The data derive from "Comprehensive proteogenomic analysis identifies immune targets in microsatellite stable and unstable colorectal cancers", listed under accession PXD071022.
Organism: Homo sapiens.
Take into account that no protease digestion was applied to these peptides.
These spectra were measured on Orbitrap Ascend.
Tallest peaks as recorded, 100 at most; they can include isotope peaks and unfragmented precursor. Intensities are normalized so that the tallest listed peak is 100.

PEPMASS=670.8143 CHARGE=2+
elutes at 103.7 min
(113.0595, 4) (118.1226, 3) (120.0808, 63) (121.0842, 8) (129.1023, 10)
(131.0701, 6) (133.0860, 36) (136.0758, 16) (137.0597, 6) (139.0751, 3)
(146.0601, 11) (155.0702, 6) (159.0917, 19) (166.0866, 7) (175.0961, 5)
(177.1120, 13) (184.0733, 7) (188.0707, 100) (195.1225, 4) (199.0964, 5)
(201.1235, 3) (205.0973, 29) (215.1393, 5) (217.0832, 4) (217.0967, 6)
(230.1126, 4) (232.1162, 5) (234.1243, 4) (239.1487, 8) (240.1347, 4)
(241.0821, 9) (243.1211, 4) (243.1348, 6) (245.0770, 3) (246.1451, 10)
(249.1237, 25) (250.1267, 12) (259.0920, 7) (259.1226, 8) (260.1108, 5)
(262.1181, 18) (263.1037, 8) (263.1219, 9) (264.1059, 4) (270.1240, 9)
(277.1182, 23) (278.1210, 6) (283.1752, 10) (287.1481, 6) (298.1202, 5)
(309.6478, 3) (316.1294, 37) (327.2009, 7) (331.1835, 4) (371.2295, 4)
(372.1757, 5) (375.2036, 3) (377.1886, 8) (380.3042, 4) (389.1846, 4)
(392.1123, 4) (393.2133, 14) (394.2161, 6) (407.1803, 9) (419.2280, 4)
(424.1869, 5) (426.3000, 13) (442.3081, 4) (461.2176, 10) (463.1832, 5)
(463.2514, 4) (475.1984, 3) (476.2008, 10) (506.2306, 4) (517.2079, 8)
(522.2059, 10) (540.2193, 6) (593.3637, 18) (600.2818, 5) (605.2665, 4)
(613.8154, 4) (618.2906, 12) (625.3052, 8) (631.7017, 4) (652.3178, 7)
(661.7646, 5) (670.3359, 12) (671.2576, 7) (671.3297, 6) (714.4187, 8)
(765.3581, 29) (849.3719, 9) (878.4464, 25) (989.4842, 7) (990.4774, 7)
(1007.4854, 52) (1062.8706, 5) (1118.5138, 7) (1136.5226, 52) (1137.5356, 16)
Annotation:
205.10 → y1 +W
463.18 → y3 +EE
389.18 → b3 +KEM
618.29 → b5 +TQ
309.65 → b5 2+
765.36 → b6 +F
878.45 → b7 +L
1007.49 → b8 +E
1136.52 → b9 +E
316.13 → y2-H2O
240.13 → b2-H2O
600.28 → b5-H2O
989.48 → b8-H2O
1118.51 → b9-H2O
372.18 → internal-LEE
120.08 → imm(F)
159.09 → imm(W)
121.08 → imm(F) isotope
1137.54 → b9 isotope
Candidates, best first: {"KEMTQFLEEW": "near certain"}
Modifications: none
Mass error: +1.6 ppm
Explained intensity: 35%
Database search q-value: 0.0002
Protein's organism: Homo sapiens
Residues whose order the peaks leave open: K1-M3, T4-Q5